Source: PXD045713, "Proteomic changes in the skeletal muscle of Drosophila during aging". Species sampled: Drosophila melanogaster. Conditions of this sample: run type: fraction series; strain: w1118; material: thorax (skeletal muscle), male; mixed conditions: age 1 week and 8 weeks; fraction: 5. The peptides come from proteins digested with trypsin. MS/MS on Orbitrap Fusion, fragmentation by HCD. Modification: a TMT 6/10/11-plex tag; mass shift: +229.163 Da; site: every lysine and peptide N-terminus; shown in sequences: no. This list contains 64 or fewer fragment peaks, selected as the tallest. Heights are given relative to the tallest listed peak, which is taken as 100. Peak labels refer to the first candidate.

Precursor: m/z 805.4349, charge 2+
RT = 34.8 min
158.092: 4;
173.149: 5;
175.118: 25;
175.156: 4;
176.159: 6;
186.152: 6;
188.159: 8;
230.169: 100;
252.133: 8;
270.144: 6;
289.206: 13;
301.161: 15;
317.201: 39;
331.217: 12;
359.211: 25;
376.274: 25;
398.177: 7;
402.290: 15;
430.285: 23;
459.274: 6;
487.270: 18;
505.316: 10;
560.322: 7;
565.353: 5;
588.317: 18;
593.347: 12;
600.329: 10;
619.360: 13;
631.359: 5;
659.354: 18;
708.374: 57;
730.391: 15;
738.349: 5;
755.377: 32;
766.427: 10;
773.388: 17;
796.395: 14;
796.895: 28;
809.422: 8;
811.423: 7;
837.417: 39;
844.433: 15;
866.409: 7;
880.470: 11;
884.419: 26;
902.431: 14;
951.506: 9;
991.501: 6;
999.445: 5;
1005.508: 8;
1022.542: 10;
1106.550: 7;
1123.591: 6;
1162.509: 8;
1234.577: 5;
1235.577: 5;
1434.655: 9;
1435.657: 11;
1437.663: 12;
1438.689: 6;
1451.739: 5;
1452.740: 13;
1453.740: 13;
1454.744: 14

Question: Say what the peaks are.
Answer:
- y(1), 376.274
- y(2), 505.316
- y(3), 619.360
- y(4), 766.427
- y(5), 880.470
- y(6), 951.506
- y(7), 1022.542
- y(8), 1123.591
- b(1), 359.211
- b(2), 487.270
- b(3), 588.317
- b(4), 659.354
- b(5), 730.391
- b(6), 844.433
- b(7), 991.501
- b(9), 1234.577
- y(7)-NH3, 1005.508
- a(1), 331.217
- a(2), 459.274
- a(3), 560.322
- a(4), 631.359
- whole tag, 230.169
- b(9) M+1, 1235.577

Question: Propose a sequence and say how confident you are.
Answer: EQTAANFNEK
Estimated confidence: almost certain, 99%